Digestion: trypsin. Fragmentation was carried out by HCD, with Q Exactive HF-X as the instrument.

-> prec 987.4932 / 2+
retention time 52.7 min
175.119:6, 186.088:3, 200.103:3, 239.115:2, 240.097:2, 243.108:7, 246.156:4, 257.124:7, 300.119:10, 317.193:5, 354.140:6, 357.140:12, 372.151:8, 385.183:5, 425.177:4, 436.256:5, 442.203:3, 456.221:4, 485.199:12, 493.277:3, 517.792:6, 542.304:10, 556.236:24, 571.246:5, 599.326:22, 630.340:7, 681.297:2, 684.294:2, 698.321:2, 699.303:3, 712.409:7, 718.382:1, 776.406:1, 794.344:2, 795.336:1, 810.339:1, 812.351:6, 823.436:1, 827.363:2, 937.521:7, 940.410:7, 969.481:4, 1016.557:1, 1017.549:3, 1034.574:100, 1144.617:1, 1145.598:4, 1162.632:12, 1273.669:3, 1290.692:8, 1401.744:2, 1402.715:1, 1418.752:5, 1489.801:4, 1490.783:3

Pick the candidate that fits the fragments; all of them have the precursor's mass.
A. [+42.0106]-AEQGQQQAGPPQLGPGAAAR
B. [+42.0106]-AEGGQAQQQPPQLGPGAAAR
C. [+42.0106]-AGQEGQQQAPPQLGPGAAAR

Candidate B, [+42.0106]-AEGGQAQQQPPQLGPGAAAR. Looking at matched b and y ions, we get 16 for A, 19 for B and 12 for C.

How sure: almost certain, 99%
Peaks accounted for: y1+ at 175.119; int. GQ at 186.088; int. QA at 200.103; int. GGQ at 243.108; y2+ at 246.156; int. QQ at 257.124; b3+ at 300.119; y3+ at 317.193; b4+ at 357.140; int. EGGQ at 372.151; int. QQQ at 385.183; int. PPQL at 436.256; int. QAQQ at 456.221; b5+ at 485.199; int. PPQLG at 493.277; y11++ at 517.792; y6+ at 542.304; b6+ at 556.236; y7+ at 599.326; b7+ at 684.294; y8+ at 712.409; b8-H2O+ at 794.344; b8+ at 812.351; y9-NH3+ at 823.436; y10+ at 937.521; b9+ at 940.410; y11-NH3+ at 1017.549; y11+ at 1034.574; y12-NH3+ at 1145.598; y12+ at 1162.632; y13-NH3+ at 1273.669; y13+ at 1290.692; y14+ at 1418.752